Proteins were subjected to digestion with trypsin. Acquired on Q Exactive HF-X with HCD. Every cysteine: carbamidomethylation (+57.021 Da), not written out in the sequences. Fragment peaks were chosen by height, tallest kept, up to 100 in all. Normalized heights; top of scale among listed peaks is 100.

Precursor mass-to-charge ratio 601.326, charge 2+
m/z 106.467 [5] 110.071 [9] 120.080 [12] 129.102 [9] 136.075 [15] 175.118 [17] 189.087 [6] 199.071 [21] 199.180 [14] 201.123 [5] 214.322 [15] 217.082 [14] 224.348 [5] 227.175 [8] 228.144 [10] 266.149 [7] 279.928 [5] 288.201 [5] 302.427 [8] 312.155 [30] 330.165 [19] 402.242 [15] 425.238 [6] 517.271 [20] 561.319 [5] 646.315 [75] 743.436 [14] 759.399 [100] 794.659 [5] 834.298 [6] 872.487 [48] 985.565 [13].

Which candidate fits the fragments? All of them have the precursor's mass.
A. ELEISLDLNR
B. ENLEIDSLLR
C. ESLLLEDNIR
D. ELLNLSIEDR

C.

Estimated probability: 0.99
Explained peaks:
175.118  y1
288.201  y2
402.242  y3
517.271  y4
646.315  y5
759.399  y6
872.487  y7
985.565  y8
217.082  b2
330.165  b3
199.071  b2-H2O
312.155  b3-H2O
425.238  b4-H2O
189.087  a2
199.180  internal-LL-CO
201.123  internal-SL
227.175  internal-LL